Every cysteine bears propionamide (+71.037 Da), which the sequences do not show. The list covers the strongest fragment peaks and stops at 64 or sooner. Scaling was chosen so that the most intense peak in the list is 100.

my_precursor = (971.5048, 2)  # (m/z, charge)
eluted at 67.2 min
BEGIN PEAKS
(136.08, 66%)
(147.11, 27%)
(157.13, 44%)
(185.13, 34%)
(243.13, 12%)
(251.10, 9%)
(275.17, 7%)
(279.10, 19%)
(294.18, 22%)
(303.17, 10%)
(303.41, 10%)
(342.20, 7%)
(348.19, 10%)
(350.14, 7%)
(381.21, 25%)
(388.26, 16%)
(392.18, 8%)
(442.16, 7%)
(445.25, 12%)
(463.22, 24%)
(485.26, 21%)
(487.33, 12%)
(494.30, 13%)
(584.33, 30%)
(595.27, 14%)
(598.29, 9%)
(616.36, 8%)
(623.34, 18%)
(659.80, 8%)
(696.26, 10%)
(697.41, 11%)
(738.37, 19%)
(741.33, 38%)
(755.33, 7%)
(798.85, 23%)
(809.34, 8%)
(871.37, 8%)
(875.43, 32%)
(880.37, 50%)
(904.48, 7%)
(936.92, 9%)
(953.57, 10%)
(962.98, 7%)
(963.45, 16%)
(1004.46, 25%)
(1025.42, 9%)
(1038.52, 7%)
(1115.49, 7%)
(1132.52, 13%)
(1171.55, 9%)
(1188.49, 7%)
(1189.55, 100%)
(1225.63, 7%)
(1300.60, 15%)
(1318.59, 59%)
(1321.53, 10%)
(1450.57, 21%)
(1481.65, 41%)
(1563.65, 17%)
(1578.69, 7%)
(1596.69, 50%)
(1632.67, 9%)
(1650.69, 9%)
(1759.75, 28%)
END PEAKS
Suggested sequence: [Gln->pyro-Glu]-QRDETALQLSVSQEQVK, uncertain, 60%
Measured neutral mass: 1940.995 Da
Marked peaks:
147.11	y1
463.22	b8++
962.98	precursor-NH3++
904.48	y8
1038.52	b9

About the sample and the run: This one is from Homo sapiens. Sample details: material: anti-Flag immunoprecipitate from whole-cell lysate; extract: Flag affinity pull-down, SDS-PAGE gel bands. The digest was prepared with trypsin. Acquisition details: instrument Q Exactive HF, fragmentation HCD.